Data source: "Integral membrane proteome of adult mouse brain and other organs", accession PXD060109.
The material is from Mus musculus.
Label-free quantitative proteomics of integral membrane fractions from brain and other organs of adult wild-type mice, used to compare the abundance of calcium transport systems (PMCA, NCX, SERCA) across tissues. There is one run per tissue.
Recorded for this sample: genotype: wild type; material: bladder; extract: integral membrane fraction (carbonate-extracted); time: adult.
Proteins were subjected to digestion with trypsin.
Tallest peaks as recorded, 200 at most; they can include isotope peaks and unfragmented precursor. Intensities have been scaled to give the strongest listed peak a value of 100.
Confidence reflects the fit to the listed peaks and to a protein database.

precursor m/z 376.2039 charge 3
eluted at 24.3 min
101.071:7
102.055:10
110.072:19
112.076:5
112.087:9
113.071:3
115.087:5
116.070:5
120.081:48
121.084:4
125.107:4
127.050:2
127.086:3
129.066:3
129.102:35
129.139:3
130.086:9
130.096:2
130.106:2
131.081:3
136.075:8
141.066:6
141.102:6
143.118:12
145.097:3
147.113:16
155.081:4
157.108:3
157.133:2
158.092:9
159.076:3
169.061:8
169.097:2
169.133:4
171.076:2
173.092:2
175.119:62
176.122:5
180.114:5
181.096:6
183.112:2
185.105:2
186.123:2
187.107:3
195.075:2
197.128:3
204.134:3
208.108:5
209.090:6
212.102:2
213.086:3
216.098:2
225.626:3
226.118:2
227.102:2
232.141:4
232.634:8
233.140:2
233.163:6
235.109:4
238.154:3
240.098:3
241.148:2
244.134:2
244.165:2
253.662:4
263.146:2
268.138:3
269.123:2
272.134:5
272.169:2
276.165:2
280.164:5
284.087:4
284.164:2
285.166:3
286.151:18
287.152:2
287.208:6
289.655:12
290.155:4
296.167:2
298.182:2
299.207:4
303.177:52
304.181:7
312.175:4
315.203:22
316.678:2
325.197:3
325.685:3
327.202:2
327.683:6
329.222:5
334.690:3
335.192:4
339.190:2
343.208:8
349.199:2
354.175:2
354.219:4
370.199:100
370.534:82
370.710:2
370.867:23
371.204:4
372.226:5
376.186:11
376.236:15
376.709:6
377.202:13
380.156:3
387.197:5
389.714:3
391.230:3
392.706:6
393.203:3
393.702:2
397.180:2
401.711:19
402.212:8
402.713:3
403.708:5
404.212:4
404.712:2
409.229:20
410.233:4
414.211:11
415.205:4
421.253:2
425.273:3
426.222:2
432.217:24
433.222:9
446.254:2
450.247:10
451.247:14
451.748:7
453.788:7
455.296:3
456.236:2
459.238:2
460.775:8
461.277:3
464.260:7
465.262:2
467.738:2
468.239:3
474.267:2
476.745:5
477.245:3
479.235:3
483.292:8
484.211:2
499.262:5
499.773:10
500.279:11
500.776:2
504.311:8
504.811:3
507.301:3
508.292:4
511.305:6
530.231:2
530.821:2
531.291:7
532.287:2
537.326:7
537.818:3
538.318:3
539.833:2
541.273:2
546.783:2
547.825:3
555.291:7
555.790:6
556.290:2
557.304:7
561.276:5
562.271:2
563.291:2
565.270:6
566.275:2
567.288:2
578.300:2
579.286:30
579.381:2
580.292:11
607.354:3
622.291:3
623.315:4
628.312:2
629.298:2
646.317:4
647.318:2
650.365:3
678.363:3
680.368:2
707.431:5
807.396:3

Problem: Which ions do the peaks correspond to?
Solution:
175.119	y1 +R
303.177	y2 +Q
432.217	y3 +E
531.291	y4 +V
646.317	y5 +D
401.711	y6++ +R
451.247	y7++ +V
499.773	y8++ +P
226.118	b2 +QP
241.148	b4++ +VR
476.745	b8++
157.108	y1-H2O
158.092	y1-NH3
285.166	y2-H2O
286.151	y2-NH3
414.211	y3-H2O
392.706	y6-H2O++
208.108	b2-H2O
209.090	b2-NH3
464.260	b4-NH3
232.141	b4-H2O++
232.634	b4-NH3++
578.300	b5-H2O
579.286	b5-NH3
289.655	b5-H2O++
678.363	b6-NH3
339.190	b6-H2O++
807.396	b7-NH3
403.708	b7-H2O++
467.738	b8-H2O++
101.071	a1
370.199	parent-H2O+++
169.133	internal PV-CO
197.128	internal PV
272.134	internal RD
371.204	internal VRD
102.055	imm(E)
112.087	imm(R-NH3)
176.122	y1 isotope
287.152	y2-NH3 isotope
290.155	b5-H2O++ isotope
304.181	y2 isotope
370.534	parent-H2O+++ isotope
370.867	parent-H2O+++ 2nd isotope
393.203	y6-H2O++ isotope
393.702	y6-H2O++ 2nd isotope
402.212	y6++ isotope
402.713	y6++ 2nd isotope
404.212	b7-H2O++ isotope
404.712	b7-H2O++ 2nd isotope
433.222	y3 isotope
451.748	y7++ isotope
465.262	b4-NH3 isotope
477.245	b8++ isotope
500.279	y8++ isotope
500.776	y8++ 2nd isotope
580.292	b5-NH3 isotope
647.318	y5 isotope

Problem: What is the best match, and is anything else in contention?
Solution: QPVRDVEQR
Reliability: 0.99

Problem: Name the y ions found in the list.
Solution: y1, y2, y3, y4, y5, y6, y7 and y8.

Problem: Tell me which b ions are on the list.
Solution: b2, b4 and b8.

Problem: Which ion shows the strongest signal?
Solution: m/z 370.199 is identified as parent-H2O+++, representing the whole peptide after loss of water.

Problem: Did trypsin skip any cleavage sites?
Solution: Cleavage did not occur after R4; the total is 1.